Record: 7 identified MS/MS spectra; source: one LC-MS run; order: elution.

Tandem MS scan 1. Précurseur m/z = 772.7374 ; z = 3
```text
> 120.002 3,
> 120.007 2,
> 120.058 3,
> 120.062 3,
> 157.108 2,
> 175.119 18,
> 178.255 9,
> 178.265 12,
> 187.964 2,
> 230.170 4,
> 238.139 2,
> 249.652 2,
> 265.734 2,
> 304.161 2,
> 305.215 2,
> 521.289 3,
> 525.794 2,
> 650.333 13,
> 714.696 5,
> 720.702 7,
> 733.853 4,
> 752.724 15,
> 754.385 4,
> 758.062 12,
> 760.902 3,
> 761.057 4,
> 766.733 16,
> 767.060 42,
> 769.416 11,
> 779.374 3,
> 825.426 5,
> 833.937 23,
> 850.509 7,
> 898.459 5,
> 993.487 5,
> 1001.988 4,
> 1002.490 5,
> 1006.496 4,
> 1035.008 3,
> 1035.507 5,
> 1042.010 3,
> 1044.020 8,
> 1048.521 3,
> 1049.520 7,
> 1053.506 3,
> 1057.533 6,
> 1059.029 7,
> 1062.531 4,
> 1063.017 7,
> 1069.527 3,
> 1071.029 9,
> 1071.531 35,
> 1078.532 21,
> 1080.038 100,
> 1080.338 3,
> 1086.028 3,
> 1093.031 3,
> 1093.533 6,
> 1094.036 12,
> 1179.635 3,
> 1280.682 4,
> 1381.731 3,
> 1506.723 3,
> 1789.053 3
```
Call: [TMTpro]-SEEERTTEAEK[TMTpro]NER
Reliability: confident
Ions assigned: 175.119 [y1], 304.161 [y2], 850.509 [y4], 525.794 [y6^2+], 1179.635 [y7], 1280.682 [y8], 1381.731 [y9], 769.416 [y10^2+], 833.937 [y11^2+], 898.459 [y12^2+], 521.289 [b2], 650.333 [b3], 779.374 [b4], 733.853 [b10^2+], 1071.531 [b13^2+], 157.108 [y1-H2O], 760.902 [y10-NH3^2+], 825.426 [y11-NH3^2+], 1062.531 [b13-H2O^2+], 1063.017 [b13-NH3^2+], 766.733 [prec-H2O^3+], 767.060 [prec-NH3^3+], 305.215 [cleaved tag]

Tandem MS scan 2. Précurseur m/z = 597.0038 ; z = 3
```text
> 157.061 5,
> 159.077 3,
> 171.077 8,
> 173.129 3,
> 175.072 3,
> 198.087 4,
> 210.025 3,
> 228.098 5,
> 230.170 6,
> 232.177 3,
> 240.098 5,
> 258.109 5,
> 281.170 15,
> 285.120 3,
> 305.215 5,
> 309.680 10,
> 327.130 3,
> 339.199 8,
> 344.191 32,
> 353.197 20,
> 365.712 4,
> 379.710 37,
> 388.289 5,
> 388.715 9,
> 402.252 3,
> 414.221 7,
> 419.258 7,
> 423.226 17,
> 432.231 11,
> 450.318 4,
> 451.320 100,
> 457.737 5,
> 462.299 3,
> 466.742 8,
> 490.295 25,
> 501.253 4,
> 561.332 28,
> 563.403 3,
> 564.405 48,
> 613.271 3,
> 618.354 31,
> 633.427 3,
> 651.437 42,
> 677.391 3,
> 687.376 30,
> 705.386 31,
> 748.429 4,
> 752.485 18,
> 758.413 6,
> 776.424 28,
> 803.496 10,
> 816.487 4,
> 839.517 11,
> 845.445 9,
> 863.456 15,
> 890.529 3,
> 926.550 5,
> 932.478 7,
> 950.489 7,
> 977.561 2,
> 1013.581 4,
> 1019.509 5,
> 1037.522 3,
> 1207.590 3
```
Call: [TMTpro]-NAAGSASSSTSLK[TMTpro]
Reliability: confident
Ions assigned: 451.320 [y1], 564.405 [y2], 651.437 [y3], 752.485 [y4], 839.517 [y5], 926.550 [y6], 1013.581 [y7], 419.258 [b1], 490.295 [b2], 561.332 [b3], 618.354 [b4], 705.386 [b5], 776.424 [b6], 863.456 [b7], 950.489 [b8], 1037.522 [b9], 633.427 [y3-H2O], 687.376 [b5-H2O], 758.413 [b6-H2O], 845.445 [b7-H2O], 932.478 [b8-H2O], 1019.509 [b9-H2O], 1207.590 [b11-H2O], 462.299 [a2], 677.391 [a5], 748.429 [a6], 157.061 [internal SS-H2O], 159.077 [internal SA], 175.072 [internal SS], 305.215 [cleaved tag]

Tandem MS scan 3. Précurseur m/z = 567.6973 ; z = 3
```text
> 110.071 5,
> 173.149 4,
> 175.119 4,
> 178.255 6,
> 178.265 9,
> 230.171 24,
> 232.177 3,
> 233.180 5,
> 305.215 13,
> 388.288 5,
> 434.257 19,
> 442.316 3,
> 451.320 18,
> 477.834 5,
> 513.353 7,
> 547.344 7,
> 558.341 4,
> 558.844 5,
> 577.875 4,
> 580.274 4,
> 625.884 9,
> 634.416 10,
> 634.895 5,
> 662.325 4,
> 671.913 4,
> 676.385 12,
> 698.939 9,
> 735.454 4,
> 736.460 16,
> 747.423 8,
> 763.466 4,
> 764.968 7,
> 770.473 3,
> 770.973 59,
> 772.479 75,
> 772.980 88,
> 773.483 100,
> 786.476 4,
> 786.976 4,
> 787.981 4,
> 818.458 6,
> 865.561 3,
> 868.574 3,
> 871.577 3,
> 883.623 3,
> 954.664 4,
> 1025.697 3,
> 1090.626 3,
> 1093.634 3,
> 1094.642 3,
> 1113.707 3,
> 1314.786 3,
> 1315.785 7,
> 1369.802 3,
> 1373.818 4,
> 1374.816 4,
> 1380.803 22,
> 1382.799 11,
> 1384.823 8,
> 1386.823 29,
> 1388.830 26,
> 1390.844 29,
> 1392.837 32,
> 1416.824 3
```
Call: [TMTpro]-ELEAAK[TMTpro]K[TMTpro]
Reliability: fairly confident
Ions assigned: 451.320 [y1], 883.623 [y2], 442.316 [y2^2+], 954.664 [y3], 477.834 [y3^2+], 1025.697 [y4], 513.353 [y4^2+], 577.875 [y5^2+], 634.416 [y6^2+], 434.257 [b1], 547.344 [b2], 676.385 [b3], 747.423 [b4], 818.458 [b5], 625.884 [b6^2+], 305.215 [cleaved tag]

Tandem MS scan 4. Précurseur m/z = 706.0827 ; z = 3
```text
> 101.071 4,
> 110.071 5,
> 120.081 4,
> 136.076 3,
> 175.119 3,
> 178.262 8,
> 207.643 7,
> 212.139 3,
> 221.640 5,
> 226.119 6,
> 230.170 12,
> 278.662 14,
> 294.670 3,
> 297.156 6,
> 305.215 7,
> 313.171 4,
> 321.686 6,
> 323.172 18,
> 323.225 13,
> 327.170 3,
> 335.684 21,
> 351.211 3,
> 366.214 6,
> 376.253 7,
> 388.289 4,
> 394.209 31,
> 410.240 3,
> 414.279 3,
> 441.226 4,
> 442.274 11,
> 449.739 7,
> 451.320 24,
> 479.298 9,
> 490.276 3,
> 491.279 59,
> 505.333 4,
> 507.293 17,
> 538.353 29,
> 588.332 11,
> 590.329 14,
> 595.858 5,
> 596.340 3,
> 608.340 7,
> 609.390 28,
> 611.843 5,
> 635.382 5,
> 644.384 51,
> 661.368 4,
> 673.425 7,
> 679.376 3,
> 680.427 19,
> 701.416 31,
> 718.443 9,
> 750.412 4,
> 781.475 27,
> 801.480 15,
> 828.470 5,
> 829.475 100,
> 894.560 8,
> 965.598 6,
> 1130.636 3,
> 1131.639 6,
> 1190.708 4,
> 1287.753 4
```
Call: [TMTpro]-ADPLQPPQALTAASK[TMTpro]
Reliability: confident
Ions assigned: 451.320 [y1], 538.353 [y2], 609.390 [y3], 680.427 [y4], 781.475 [y5], 894.560 [y6], 965.598 [y7], 1190.708 [y9], 595.858 [y9^2+], 1287.753 [y10], 644.384 [y10^2+], 376.253 [b1], 491.279 [b2], 588.332 [b3], 701.416 [b4], 829.475 [b5], 635.382 [y10-H2O^2+], 673.425 [a4], 801.480 [a5], 226.119 [internal QP], 297.156 [internal PQA], 323.172 [internal QPP], 394.209 [internal PPQA], 410.240 [internal PQAL], 507.293 [internal PPQAL], 608.340 [internal PPQALT], 661.368 [internal PLQPPQ], 101.071 [immonium Q], 305.215 [cleaved tag]

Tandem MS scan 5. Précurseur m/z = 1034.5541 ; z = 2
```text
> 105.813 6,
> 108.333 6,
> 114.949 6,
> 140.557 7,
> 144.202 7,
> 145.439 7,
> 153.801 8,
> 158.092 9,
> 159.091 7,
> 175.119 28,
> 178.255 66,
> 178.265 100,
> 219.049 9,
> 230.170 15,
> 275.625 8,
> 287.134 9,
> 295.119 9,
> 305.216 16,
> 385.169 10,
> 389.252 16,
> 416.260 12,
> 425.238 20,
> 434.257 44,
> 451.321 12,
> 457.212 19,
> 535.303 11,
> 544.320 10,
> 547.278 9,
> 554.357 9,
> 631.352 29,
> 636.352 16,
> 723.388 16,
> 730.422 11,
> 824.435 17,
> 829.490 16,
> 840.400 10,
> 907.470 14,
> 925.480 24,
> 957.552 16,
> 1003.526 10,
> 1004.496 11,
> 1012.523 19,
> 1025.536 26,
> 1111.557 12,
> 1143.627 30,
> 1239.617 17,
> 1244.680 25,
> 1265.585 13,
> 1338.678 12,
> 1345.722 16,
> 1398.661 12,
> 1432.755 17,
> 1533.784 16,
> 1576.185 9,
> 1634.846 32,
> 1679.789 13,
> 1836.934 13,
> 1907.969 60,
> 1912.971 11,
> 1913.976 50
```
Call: [TMTpro]-ETTSTTWQVVSQAVAR
Reliability: confident
Ions assigned: 175.119 [y1], 416.260 [y4], 544.320 [y5], 631.352 [y6], 730.422 [y7], 829.490 [y8], 957.552 [y9], 1143.627 [y10], 1244.680 [y11], 1345.722 [y12], 1432.755 [y13], 1634.846 [y15], 434.257 [b1], 535.303 [b2], 636.352 [b3], 723.388 [b4], 824.435 [b5], 925.480 [b6], 1111.557 [b7], 1239.617 [b8], 1338.678 [b9], 158.092 [y1-NH3], 907.470 [b6-H2O], 287.134 [internal SQA], 159.091 [immonium W], 305.216 [cleaved tag]

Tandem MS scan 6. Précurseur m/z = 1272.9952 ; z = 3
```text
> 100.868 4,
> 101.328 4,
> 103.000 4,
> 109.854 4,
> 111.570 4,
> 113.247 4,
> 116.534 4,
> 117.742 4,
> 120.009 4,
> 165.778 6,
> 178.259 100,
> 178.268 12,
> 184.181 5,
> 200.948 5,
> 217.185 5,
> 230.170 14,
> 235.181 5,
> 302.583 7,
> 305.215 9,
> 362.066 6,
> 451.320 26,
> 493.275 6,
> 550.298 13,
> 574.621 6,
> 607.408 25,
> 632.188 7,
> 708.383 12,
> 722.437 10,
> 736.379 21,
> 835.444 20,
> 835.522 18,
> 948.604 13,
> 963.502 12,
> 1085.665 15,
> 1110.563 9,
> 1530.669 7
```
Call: [TMTpro]-GMGWVQFSSQEELQNALQQEHHIIDGVK[TMTpro]
Reliability: fairly confident
Ions assigned: 451.320 [y1], 607.408 [y3], 722.437 [y4], 835.522 [y5], 948.604 [y6], 1085.665 [y7], 493.275 [b2], 550.298 [b3], 736.379 [b4], 835.444 [b5], 963.502 [b6], 1110.563 [b7], 708.383 [a4], 305.215 [cleaved tag]

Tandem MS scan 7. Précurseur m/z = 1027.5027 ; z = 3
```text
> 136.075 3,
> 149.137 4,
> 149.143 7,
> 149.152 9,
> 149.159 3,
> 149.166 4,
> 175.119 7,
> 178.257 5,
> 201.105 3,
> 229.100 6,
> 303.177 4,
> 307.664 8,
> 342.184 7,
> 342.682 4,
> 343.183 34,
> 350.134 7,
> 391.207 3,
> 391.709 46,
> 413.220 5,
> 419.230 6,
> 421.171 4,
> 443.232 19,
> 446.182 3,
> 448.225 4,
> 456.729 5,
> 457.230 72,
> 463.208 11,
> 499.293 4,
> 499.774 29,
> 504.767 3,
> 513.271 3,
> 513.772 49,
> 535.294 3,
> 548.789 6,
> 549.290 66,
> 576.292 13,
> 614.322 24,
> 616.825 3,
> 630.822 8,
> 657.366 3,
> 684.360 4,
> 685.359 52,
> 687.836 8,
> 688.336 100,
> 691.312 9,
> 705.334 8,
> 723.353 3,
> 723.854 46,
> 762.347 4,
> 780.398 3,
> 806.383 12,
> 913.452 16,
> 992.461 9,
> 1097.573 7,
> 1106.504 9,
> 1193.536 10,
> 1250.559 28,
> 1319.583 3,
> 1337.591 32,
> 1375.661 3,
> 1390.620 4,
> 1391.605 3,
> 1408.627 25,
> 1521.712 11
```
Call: [TMTpro]-GHDAPMIAYDALLASGSNWTELC[Carbamidomethyl]QR
Reliability: confident
Ions assigned: 175.119 [y1], 303.177 [y2], 463.208 [y3], 576.292 [y4], 705.334 [y5], 806.383 [y6], 992.461 [y7], 1106.504 [y8], 1193.536 [y9], 1250.559 [y10], 1337.591 [y11], 1408.627 [y12], 1521.712 [y13], 499.293 [b2], 614.322 [b3], 307.664 [b3^2+], 685.359 [b4], 343.183 [b4^2+], 391.709 [b5^2+], 913.452 [b6], 457.230 [b6^2+], 513.772 [b7^2+], 1097.573 [b8], 549.290 [b8^2+], 630.822 [b9^2+], 1375.661 [b10], 688.336 [b10^2+], 723.854 [b11^2+], 780.398 [b12^2+], 446.182 [y3-NH3], 1319.583 [y11-H2O], 1390.620 [y12-H2O], 1391.605 [y12-NH3], 448.225 [b6-H2O^2+], 504.767 [b7-H2O^2+], 657.366 [a4], 201.105 [internal PM-CO], 229.100 [internal PM], 342.184 [internal PMI], 350.134 [internal AYD], 413.220 [internal APMI], 421.171 [internal AYDA], 691.312 [internal PMIAYD], 136.075 [immonium Y]

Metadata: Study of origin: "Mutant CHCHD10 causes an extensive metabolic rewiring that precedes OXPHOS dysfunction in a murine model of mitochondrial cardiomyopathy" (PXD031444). The sample derives from Mus musculus. Heart tissue was minced, homogenized and lysed in 9 M urea, 50 mM Tris pH 8 with phosphatase and protease inhibitors. LC-MS/MS was run on an Orbitrap Fusion Lumos. Sample details: material: heart. Proteins were cut into peptides with trypsin. Acquisition details: instrument Orbitrap Fusion Lumos, fragmentation HCD.